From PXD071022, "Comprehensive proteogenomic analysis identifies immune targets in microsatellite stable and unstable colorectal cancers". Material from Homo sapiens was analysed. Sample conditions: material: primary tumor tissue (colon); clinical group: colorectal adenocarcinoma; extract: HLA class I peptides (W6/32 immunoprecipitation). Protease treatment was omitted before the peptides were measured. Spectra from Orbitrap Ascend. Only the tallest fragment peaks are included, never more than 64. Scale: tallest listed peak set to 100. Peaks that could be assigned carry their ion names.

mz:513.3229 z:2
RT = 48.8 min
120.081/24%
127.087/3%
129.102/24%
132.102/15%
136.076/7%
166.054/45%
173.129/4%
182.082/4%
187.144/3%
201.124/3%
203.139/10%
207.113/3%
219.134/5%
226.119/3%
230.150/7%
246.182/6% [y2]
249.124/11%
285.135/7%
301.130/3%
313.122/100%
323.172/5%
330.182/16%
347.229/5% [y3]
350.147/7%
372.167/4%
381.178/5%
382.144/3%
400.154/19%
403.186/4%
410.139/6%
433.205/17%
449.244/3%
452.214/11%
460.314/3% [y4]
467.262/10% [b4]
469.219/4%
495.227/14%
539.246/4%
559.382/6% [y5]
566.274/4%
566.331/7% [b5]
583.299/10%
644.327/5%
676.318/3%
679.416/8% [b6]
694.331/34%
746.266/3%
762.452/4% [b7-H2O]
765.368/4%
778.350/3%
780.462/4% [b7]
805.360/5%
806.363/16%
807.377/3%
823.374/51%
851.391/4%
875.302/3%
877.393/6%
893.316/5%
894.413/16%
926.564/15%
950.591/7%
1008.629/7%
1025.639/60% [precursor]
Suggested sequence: [Gln->pyro-Glu]-QQKVVITKV
Est. probability: 0.90
Formula: C47H84N12O13 | Mass error: +3.1 ppm | Explained intensity: 16% | Cleavages seen: 4 of 8 | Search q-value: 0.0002 | Measured neutral mass: 1024.631 Da | Residues whose order the peaks leave open: Q1-V4, K8-V9
Probable second peptide in the scan: FHSPPQEAL, charge 2, m/z 513.26; its peaks: y1 132.102, y2 203.139, b2 285.135, b3 372.167, b4 469.219, b5 566.274, b6 694.331, b7 823.374, b8 894.413